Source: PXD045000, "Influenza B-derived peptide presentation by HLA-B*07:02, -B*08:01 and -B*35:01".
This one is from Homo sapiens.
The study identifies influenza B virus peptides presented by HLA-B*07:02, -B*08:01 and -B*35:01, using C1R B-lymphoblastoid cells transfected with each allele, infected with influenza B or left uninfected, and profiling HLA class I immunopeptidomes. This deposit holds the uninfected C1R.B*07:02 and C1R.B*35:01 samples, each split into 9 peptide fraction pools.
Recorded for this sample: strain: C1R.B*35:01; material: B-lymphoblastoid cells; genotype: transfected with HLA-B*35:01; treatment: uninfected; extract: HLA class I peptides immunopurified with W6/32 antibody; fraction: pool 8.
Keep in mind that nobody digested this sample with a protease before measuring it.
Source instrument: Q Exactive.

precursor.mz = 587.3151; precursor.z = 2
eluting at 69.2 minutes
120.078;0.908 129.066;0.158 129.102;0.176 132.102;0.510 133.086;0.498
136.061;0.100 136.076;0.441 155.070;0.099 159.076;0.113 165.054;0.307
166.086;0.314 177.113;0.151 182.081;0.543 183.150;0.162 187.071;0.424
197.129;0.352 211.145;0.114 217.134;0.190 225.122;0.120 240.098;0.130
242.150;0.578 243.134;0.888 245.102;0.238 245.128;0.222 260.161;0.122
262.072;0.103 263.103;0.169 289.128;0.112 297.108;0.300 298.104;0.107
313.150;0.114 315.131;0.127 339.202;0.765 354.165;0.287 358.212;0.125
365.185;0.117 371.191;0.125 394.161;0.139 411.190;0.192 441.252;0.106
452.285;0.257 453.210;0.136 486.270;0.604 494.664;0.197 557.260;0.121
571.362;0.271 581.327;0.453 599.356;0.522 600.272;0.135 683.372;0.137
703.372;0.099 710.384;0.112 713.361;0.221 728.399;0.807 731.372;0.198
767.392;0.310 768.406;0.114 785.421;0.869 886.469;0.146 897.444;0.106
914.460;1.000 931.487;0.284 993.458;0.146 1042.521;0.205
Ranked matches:
* FPIQLEGEQL, probability 98%
Molecular formula: C54H84N12O17 | Monoisotopic mass: 1172.6077 Da | Mass error: +6.7 ppm | Explained intensity: 50% | Bonds covered: 8 of 9 | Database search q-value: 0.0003 | From protein: Unhealthy ribosome biogenesis protein 2 homolog (URB2, Q14146) | Position in protein: 882-891 | Species: Homo sapiens | Observed mass: 1172.616 Da | Order not fixed by the main ion series: F1-P2
Fragment matches:
mz,ion
914.460,b8
243.134,y2-NH3
785.421,b7
728.399,b6
339.202,int PIQ
486.270,b4
242.150,y2-H2O
599.356,b5
132.102,y1
581.327,int PIQLE
571.362,a5
452.285,int PIQL
245.128,b2
1042.521,b9
217.134,a2
886.469,a8
315.131,int GEQ
358.212,b3
371.191,y3-H2O
260.161,y2
557.260,y5-H2O
710.384,b6-H2O
897.444,b8-NH3